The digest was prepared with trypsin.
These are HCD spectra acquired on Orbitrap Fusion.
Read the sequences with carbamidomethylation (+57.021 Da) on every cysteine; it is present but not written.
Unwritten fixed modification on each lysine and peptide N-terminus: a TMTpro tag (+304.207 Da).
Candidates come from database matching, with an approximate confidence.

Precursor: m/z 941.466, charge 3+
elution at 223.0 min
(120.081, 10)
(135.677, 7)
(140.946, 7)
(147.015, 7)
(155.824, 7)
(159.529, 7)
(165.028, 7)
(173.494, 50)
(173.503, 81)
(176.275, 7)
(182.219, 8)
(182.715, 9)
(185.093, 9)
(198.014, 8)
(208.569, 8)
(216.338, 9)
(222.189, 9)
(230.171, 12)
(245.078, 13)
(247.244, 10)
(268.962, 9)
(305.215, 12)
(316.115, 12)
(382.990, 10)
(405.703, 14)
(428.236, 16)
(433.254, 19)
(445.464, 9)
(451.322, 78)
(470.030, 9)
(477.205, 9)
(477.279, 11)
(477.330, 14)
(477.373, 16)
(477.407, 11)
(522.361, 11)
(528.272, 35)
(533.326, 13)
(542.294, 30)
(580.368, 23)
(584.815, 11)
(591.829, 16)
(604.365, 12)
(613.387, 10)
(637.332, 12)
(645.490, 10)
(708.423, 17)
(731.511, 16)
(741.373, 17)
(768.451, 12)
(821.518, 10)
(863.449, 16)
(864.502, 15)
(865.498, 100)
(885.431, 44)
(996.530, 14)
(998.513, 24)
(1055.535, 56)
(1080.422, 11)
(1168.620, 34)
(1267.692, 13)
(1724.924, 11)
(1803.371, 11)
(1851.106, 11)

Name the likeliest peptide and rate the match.
YSDASGLGLVDEADEMPSTEK
Estimated confidence: firm

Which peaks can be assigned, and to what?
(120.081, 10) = unknown
(135.677, 7) = unknown
(140.946, 7) = unknown
(147.015, 7) = unknown
(155.824, 7) = unknown
(159.529, 7) = unknown
(165.028, 7) = unknown
(173.494, 50) = unknown
(173.503, 81) = unknown
(176.275, 7) = unknown
(182.219, 8) = unknown
(182.715, 9) = unknown
(185.093, 9) = unknown
(198.014, 8) = unknown
(208.569, 8) = unknown
(216.338, 9) = unknown
(222.189, 9) = unknown
(230.171, 12) = unknown
(245.078, 13) = unknown
(247.244, 10) = unknown
(268.962, 9) = unknown
(305.215, 12) = tag ion
(316.115, 12) = int(DEA)
(382.990, 10) = unknown
(405.703, 14) = unknown
(428.236, 16) = unknown
(433.254, 19) = y5++
(445.464, 9) = unknown
(451.322, 78) = y1
(470.030, 9) = unknown
(477.205, 9) = unknown
(477.279, 11) = unknown
(477.330, 14) = unknown
(477.373, 16) = unknown
(477.407, 11) = unknown
(522.361, 11) = unknown
(528.272, 35) = unknown
(533.326, 13) = unknown
(542.294, 30) = unknown
(580.368, 23) = y2
(584.815, 11) = unknown
(591.829, 16) = unknown
(604.365, 12) = unknown
(613.387, 10) = unknown
(637.332, 12) = unknown
(645.490, 10) = unknown
(708.423, 17) = unknown
(731.511, 16) = unknown
(741.373, 17) = b4
(768.451, 12) = y4
(821.518, 10) = unknown
(863.449, 16) = unknown
(864.502, 15) = unknown
(865.498, 100) = y5
(885.431, 44) = b6
(996.530, 14) = y6
(998.513, 24) = b7
(1055.535, 56) = b8
(1080.422, 11) = unknown
(1168.620, 34) = b9
(1267.692, 13) = b10
(1724.924, 11) = unknown
(1803.371, 11) = unknown
(1851.106, 11) = unknown

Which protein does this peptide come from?
Filamin-C (Flnc, Q8VHX6), residues 7 to 27.

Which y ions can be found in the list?
y1, y2, y4, y5 and y6.

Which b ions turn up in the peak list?
b4, b6, b7, b8, b9 and b10.